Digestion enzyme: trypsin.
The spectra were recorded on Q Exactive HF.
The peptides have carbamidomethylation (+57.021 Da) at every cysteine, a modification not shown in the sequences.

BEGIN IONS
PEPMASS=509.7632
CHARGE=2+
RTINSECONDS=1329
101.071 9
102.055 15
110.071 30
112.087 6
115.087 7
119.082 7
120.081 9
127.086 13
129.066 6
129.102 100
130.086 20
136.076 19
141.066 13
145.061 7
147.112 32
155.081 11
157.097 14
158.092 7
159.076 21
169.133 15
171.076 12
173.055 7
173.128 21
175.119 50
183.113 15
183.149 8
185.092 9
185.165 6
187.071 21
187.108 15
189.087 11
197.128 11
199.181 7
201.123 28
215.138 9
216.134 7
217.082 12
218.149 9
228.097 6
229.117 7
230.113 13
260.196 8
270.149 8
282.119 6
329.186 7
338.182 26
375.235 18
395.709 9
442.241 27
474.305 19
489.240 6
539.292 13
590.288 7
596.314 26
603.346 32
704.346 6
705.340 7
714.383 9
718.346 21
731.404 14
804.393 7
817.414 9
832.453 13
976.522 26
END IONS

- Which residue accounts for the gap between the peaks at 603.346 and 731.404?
  Measured gap 128.058 versus residue mass 128.059: a match to glutamine (Q).

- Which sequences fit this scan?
  GETQEVTVR
Probability correct: 99%
Alternative assignments: none found

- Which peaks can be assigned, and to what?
  175.119 y1; 375.235 y3; 474.305 y4; 603.346 y5; 731.404 y6; 832.453 y7; 187.071 b2; 158.092 y1-NH3; 714.383 y6-NH3; 159.076 a2; 101.071 imm Q; 102.055 imm E; 112.087 imm R-NH3

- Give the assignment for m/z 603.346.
  Identity of m/z 603.346: y5 - the last 5 residues (EVTVR), charge 1+.